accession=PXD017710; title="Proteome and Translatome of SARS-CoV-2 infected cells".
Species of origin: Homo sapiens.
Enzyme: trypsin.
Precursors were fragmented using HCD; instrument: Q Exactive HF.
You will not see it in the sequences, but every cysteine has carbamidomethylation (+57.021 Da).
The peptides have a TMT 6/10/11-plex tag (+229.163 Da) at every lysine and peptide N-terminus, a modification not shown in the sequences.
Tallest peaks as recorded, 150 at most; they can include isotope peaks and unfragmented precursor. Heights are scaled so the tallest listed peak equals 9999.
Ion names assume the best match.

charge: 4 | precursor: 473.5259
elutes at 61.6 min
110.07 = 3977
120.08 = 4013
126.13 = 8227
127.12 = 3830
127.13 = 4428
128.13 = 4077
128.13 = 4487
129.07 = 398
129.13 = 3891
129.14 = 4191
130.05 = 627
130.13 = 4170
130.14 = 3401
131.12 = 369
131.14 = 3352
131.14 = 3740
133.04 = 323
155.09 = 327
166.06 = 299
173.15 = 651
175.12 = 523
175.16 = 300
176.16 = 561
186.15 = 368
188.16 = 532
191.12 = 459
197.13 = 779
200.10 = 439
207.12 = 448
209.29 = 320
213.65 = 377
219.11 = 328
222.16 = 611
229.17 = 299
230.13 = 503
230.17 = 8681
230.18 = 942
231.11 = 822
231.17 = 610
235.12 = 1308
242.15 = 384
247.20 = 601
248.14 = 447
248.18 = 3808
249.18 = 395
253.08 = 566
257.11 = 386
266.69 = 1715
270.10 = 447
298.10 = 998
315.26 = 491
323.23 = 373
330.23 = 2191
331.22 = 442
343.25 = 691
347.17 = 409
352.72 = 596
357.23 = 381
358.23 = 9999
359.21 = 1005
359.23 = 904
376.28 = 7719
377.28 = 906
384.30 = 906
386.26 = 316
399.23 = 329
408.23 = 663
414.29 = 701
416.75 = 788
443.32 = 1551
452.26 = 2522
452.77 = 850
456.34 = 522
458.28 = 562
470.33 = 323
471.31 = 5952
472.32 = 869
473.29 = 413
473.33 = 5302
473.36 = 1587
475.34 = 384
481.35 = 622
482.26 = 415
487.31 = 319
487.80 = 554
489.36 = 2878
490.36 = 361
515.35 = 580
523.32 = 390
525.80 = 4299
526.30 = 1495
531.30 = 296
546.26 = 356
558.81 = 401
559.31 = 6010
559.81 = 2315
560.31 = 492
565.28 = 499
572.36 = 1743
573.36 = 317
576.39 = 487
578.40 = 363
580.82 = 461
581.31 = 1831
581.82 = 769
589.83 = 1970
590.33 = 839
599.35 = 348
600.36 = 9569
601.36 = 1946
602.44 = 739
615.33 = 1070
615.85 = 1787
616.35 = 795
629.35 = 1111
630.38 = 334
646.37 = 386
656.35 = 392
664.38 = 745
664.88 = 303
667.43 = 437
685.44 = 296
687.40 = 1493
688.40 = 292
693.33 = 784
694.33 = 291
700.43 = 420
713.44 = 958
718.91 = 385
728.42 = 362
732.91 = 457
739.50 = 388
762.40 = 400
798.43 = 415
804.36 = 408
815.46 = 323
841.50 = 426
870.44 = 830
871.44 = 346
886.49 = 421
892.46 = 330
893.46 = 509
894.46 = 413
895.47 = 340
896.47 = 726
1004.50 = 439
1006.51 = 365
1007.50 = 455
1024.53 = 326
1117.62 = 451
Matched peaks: Imm-F = 120.08, tag reporter = 126.13, tag reporter = 127.12, tag reporter = 127.13, tag reporter = 128.13, tag reporter = 128.13, tag reporter = 129.13, tag reporter = 129.14, tag reporter = 130.13, tag reporter = 130.14, tag reporter = 131.14, tag reporter = 131.14, int(FA-CO) = 191.12, int(AQ) = 200.10, int(FA) = 219.11, tag ion = 230.17, tag ion 13C = 231.17, int(IQ) = 242.15, y(2)(2+) = 266.69, a(1) = 330.23, int(QFA) = 347.17, y(4)(2+) = 352.72, b(1) = 358.23, b(1) 13C = 359.23, y(1) = 376.28, y(1) 13C = 377.28, y(5)-NH3(2+) = 408.23, y(5)(2+) = 416.75, a(2) = 443.32, y(6)(2+) = 452.26, y(6)(2+) 13C = 452.77, b(2) = 471.31, b(2) 13C = 472.32, y(2)-NH3 = 515.35, y(7)(2+) = 525.80, y(7)(2+) 13C = 526.30, a(3) = 572.36, a(3) 13C = 573.36, y(8)-H2O(2+) = 580.82, y(8)-NH3(2+) = 581.31, y(8)-NH3(2+) 13C = 581.82, y(8)(2+) = 589.83, y(8)(2+) 13C = 590.33, b(3) = 600.36, b(3) 13C = 601.36, y(3)-NH3 = 630.38, y(9)(2+) = 646.37, a(4) = 685.44, y(4)-NH3 = 687.40, y(4)-NH3 13C = 688.40, b(4) = 713.44, y(5)-NH3 = 815.46, b(5) = 841.50, y(6)-NH3 = 886.49
Leading candidate: QIEIQFAQGDRK, 0.99
PTMs: only the fixed ones; Chemical formula: C78[13C]8H141N21[15N]2O24; Intensity explained: 64%; Measured neutral mass: 1890.074 Da